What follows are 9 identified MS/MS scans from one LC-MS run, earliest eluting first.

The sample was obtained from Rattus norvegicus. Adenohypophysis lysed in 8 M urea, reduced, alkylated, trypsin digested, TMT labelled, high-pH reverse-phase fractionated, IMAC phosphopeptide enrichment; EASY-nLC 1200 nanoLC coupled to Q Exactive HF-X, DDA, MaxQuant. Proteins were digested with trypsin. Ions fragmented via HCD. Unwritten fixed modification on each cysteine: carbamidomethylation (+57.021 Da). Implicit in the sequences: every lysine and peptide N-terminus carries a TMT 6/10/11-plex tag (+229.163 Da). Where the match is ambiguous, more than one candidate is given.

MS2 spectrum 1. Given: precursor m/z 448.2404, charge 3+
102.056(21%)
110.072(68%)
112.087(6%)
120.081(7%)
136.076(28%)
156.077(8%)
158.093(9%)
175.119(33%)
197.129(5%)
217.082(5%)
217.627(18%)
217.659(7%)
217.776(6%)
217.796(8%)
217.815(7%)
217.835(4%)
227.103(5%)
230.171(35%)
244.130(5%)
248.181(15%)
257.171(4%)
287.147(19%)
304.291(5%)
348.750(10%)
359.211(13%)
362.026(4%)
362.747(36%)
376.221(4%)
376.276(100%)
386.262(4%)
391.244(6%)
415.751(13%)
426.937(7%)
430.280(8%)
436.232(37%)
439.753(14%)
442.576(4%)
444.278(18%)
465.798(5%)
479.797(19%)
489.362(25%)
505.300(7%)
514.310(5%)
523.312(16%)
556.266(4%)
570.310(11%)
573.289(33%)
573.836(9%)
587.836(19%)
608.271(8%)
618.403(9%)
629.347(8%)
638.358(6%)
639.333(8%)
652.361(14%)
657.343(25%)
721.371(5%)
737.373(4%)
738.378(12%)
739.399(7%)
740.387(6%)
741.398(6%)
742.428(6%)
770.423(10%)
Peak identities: 102.056 [imm E] | 110.072 [imm H] | 112.087 [imm R-NH3] | 120.081 [imm F] | 158.093 [y1-NH3] | 175.119 [y1] | 230.171 [intact tag] | 287.147 [y5^2] | 359.211 [b1] | 436.232 [y4] | 556.266 [y5-NH3] | 570.310 [b3] | 573.289 [y5] | 629.347 [a4] | 639.333 [b4-H2O] | 657.343 [b4] | 742.428 [a5] | 770.423 [b5]
Proposed sequence: EPNSLHGGFR
P(correct): 0.99
Intensity explained: 40%

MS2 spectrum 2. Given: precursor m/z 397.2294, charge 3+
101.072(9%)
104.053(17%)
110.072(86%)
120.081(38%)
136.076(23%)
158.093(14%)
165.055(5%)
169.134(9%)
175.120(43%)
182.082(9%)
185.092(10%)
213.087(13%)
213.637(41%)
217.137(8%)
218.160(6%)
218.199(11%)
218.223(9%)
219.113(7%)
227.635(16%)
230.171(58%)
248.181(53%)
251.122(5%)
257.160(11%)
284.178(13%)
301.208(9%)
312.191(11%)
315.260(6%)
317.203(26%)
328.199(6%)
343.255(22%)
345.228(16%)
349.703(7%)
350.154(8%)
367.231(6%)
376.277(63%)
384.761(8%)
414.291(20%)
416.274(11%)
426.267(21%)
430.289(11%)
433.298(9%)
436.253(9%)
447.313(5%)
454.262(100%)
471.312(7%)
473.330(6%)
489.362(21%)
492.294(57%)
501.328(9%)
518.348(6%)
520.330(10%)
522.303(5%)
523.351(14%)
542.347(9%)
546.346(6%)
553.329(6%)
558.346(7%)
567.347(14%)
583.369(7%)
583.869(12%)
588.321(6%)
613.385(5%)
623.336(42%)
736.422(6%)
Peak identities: 104.053 [imm M] | 110.072 [imm H] | 120.081 [imm F] | 158.093 [y1-NH3] | 175.120 [y1] | 219.113 [int FA] | 227.635 [b2^2] | 230.171 [intact tag] | 257.160 [y2-NH3] | 284.178 [b3^2] | 317.203 [b1] | 328.199 [y3-NH3] | 345.228 [y3] | 350.154 [int MFA] | 426.267 [a2] | 436.253 [b2-H2O] | 454.262 [b2] | 492.294 [y4] | 567.347 [b3] | 623.336 [y5] | 736.422 [y6]
Proposed sequence: SHLMFAVR
P(correct): 0.99
Intensity explained: 53%

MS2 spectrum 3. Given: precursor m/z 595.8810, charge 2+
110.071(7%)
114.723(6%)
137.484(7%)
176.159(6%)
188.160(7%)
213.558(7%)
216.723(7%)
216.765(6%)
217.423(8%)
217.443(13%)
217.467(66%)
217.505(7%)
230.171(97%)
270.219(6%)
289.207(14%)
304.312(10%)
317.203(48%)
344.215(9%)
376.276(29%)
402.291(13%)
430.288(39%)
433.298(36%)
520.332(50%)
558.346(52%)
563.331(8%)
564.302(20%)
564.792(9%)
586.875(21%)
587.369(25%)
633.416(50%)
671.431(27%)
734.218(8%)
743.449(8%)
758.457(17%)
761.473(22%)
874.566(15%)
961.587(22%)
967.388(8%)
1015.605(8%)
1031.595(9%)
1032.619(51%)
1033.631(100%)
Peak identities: 230.171 [intact tag] | 289.207 [a1] | 317.203 [b1] | 376.276 [y1] | 402.291 [a2] | 430.288 [b2] | 433.298 [y2] | 520.332 [y3] | 558.346 [b3] | 586.875 [prec-H2O^2] | 587.369 [prec-NH3^2] | 633.416 [y4] | 671.431 [b4] | 758.457 [b5] | 761.473 [y5] | 874.566 [y6]
Proposed sequence: SLQLSGK
P(correct): 0.99
Intensity explained: 57%

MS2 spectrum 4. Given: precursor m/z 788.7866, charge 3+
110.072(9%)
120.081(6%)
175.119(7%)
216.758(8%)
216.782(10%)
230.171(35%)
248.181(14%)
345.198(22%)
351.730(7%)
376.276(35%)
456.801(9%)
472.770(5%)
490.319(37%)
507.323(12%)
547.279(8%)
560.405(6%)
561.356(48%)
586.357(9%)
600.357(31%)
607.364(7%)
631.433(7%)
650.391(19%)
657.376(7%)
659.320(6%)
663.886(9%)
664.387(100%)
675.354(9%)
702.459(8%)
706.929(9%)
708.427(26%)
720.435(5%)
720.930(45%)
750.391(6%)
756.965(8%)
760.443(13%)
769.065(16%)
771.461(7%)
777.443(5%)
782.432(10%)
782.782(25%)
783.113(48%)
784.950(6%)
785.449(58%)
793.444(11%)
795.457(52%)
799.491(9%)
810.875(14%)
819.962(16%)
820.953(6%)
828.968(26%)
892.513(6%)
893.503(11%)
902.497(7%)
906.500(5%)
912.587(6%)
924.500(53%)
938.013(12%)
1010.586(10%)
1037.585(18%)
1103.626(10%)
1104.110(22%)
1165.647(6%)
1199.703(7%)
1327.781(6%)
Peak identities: 120.081 [imm F] | 230.171 [intact tag] | 345.198 [b1] | 351.730 [b2^2] | 376.276 [y1] | 456.801 [b4^2] | 490.319 [y2] | 507.323 [b5^2] | 561.356 [y3] | 600.357 [b7^2] | 664.387 [b8^2] | 702.459 [b2] | 708.427 [y4] | 720.930 [b9^2] | 777.443 [y5-H2O] | 782.782 [prec-H2O^3] | 783.113 [prec-NH3^3] | 785.449 [b10^2] | 795.457 [y5] | 819.962 [b11-H2O^2] | 828.968 [b11^2] | 893.503 [b12-H2O^2] | 902.497 [b12^2] | 906.500 [y6-H2O] | 912.587 [b4] | 924.500 [y6] | 938.013 [b13^2] | 1010.586 [y14^2] | 1037.585 [y7] | 1165.647 [y8] | 1199.703 [b7]
Proposed sequence: DKPLTGEQIESFANK
P(correct): 0.99
Intensity explained: 72%

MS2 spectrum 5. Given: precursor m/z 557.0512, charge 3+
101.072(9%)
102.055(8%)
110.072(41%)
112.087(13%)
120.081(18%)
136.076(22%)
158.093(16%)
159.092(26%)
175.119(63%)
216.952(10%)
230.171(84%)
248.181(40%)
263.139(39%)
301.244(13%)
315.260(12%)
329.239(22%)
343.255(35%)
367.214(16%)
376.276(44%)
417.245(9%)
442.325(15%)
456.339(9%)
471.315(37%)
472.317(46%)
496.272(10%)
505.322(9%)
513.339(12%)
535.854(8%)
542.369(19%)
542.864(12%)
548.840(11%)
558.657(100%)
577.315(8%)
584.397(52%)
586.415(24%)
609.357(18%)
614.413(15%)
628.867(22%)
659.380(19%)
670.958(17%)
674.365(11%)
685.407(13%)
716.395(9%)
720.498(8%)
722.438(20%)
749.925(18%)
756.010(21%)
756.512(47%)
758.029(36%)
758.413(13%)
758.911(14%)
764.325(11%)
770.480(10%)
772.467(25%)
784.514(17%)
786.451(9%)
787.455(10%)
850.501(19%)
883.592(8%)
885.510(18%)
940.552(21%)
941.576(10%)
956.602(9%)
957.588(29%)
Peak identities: 230.171 [intact tag] | 301.244 [a1] | 329.239 [b1] | 376.276 [y1] | 442.325 [b2] | 542.369 [b6^2] | 586.415 [y3] | 614.413 [y7^2] | 670.958 [y8^2]
Proposed sequence: VINLGKPLK
P(correct): 0.90
Intensity explained: 18%

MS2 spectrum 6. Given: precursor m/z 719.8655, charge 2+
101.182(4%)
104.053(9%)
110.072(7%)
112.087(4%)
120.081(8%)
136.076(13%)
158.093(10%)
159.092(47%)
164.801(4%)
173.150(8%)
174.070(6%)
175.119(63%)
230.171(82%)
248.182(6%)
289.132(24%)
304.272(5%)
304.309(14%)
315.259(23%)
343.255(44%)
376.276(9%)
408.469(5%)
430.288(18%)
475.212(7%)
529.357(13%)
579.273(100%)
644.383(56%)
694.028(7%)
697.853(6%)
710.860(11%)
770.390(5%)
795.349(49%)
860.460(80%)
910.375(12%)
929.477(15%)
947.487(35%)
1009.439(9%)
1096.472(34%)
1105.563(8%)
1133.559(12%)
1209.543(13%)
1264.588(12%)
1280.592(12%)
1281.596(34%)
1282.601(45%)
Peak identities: 104.053 [imm M] | 112.087 [imm R-NH3] | 158.093 [y1-NH3] | 159.092 [imm W] | 175.119 [y1] | 230.171 [intact tag] | 289.132 [y2-NH3] | 315.259 [a1] | 343.255 [b1] | 430.288 [b2] | 475.212 [y3-NH3] | 529.357 [b3] | 579.273 [y4] | 644.383 [b4] | 710.860 [prec-H2O^2] | 795.349 [y6] | 860.460 [b6] | 910.375 [y7] | 929.477 [b7-H2O] | 947.487 [b7] | 1009.439 [y8] | 1096.472 [y9] | 1133.559 [b8]
Proposed sequence: LSVDTDSWMR
P(correct): 0.99
Intensity explained: 76%

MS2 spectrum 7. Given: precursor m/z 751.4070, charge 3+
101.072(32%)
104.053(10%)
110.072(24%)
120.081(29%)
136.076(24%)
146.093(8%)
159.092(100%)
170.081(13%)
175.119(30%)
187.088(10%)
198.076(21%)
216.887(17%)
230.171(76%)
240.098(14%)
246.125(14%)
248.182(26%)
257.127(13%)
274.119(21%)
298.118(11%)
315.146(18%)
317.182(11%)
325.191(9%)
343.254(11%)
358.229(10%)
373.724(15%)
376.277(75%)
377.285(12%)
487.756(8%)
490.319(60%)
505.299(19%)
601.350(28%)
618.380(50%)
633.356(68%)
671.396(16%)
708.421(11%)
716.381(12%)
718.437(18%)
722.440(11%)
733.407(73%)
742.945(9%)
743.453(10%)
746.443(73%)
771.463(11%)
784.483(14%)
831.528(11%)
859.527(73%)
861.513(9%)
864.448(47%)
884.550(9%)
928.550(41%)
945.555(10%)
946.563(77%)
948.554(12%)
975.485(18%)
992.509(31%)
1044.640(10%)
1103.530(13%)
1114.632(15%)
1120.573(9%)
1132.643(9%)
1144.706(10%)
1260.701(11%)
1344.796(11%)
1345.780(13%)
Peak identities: 101.072 [imm Q] | 104.053 [imm M] | 120.081 [imm F] | 159.092 [imm W] | 230.171 [intact tag] | 246.125 [int SW-CO] | 257.127 [int QQ] | 274.119 [int SW] | 315.146 [int WQ] | 376.277 [y1] | 487.756 [y6-H2O^2] | 490.319 [y2] | 505.299 [b2] | 601.350 [y3-NH3] | 618.380 [y3] | 633.356 [b3] | 716.381 [y4-NH3] | 733.407 [y4] | 746.443 [b4] | 831.528 [a5] | 859.527 [b5] | 864.448 [y5] | 928.550 [b6-H2O] | 946.563 [b6] | 975.485 [y6-NH3] | 992.509 [y6] | 1103.530 [y7-NH3] | 1114.632 [b7-H2O] | 1120.573 [y7] | 1132.643 [b7] | 1260.701 [b8]
Proposed sequence: FQQILSWQQMDQNK
P(correct): 0.99
Intensity explained: 72%

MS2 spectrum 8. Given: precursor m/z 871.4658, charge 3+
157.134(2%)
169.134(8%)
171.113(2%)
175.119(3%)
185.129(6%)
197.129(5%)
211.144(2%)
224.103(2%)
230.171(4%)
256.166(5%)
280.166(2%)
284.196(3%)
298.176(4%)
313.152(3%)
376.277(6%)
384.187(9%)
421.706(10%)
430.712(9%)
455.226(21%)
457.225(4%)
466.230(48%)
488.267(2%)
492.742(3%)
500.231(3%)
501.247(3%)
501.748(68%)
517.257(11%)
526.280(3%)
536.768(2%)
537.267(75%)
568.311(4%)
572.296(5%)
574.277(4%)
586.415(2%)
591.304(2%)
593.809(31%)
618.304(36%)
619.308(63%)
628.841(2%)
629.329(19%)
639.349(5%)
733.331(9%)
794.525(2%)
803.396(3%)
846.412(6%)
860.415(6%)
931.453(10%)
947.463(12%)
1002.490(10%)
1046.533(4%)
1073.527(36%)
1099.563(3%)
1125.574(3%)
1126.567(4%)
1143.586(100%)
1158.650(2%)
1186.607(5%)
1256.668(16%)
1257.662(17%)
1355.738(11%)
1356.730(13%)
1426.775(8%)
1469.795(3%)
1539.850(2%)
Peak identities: 157.134 [int AI-CO] | 169.134 [int PV-CO] | 171.113 [int AV] | 175.119 [y1] | 185.129 [int AI] | 197.129 [int PV] | 211.144 [int LP] | 230.171 [intact tag] | 256.166 [int AAI] | 280.166 [int PVT-H2O] | 284.196 [int IAV] | 298.176 [int PVT] | 313.152 [int PSGA] | 384.187 [int PSGAA] | 455.226 [int PSGAAA] | 488.267 [b3] | 500.231 [y4-NH3] | 517.257 [y4] | 572.296 [y10^2] | 618.304 [y5] | 619.308 [b4] | 628.841 [y11^2] | 733.331 [y6] | 803.396 [b6] | 846.412 [y7] | 860.415 [b7] | 931.453 [b8] | 947.463 [y8] | 1002.490 [b9] | 1046.533 [y9] | 1073.527 [b10] | 1125.574 [y10-H2O] | 1126.567 [y10-NH3] | 1143.586 [y10] | 1186.607 [b11] | 1256.668 [y11] | 1257.662 [y11 isotope] | 1355.738 [y12] | 1356.730 [y12 isotope] | 1426.775 [y13] | 1469.795 [b14] | 1539.850 [y14]
Proposed sequence: NSGMPSGAAAIAVLPVTLDTPMNR
P(correct): 0.99
Intensity explained: 61%

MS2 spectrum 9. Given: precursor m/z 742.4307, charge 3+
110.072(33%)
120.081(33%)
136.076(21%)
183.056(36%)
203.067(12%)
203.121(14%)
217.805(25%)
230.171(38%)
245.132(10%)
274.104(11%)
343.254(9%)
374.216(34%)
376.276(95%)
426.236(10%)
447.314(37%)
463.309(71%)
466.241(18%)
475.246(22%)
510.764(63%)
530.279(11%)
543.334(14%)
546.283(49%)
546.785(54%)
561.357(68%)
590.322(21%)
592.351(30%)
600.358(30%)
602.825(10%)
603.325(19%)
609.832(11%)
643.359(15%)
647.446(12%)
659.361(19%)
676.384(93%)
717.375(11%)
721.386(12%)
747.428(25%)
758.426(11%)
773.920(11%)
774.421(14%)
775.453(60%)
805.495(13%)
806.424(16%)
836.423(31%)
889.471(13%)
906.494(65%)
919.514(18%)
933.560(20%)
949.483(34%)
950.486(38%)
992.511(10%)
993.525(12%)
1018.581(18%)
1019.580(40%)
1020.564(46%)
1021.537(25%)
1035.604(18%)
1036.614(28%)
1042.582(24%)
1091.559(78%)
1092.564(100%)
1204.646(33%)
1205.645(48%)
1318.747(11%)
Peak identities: 110.072 [imm H] | 230.171 [intact tag] | 376.276 [y1] | 463.309 [y2] | 590.322 [b8^2] | 592.351 [y9^2] | 805.495 [y6] | 933.560 [y7] | 1042.582 [b7]
Proposed sequence: AWDVLLDHIQSAALSK
P(correct): 0.90
Intensity explained: 18%
Likely also present: IAEGFSDAALIMVDNAK [z=3] - 447.314 [y2] | 543.334 [b3] | 561.357 [y3] | 600.358 [b4] | 676.384 [y4] | 747.428 [b5] | 775.453 [y5] | 906.494 [y6] | 949.483 [b7] | 1019.580 [y7] | 1091.559 [b9] | 1204.646 [b10]